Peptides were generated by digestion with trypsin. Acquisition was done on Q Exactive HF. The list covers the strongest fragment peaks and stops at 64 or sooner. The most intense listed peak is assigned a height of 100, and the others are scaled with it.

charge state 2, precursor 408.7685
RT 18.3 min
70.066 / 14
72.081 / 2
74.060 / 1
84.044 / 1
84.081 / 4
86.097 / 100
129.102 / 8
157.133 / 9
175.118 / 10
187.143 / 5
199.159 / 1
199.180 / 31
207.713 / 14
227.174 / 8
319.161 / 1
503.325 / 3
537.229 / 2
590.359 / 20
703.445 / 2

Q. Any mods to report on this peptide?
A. No, none.

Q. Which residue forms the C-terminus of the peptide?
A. Arginine (R)

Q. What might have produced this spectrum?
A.
1. LLSSLKR [98%]

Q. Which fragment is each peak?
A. imm. K-NH3 at 84.081 | imm. L/I at 86.097 | y1 at 175.118 | a2 at 199.180 | b2 at 227.174 | y4 at 503.325 | y5 at 590.359 | y6 at 703.445

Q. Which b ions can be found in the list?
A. b2.